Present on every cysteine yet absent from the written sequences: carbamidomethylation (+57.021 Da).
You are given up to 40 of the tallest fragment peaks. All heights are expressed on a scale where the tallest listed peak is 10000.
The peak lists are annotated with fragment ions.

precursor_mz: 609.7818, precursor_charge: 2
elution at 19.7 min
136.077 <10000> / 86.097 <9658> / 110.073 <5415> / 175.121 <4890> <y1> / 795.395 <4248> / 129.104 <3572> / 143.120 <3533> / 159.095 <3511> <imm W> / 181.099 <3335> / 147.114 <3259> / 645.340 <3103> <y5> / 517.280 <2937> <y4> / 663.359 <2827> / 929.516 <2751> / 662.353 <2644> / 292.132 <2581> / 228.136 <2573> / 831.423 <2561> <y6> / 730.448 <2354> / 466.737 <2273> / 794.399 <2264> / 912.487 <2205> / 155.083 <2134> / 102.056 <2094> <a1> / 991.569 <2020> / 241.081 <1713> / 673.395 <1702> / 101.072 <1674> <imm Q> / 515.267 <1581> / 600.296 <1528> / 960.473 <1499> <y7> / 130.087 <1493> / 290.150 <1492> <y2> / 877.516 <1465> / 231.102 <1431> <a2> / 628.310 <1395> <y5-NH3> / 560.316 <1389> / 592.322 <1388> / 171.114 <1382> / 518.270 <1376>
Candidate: EEEWQQVDR (99%)
Mods: none | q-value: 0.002 | From protein: Lamina-associated polypeptide 2, isoform alpha (TMPO, P42166) | Residues: 503-511

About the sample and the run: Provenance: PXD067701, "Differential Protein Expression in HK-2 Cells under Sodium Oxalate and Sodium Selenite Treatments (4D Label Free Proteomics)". Sample from Homo sapiens. The sample: strain: HK-2; material: cells. The digest was prepared with trypsin. Fragmentation: HCD; instrument: Q Exactive.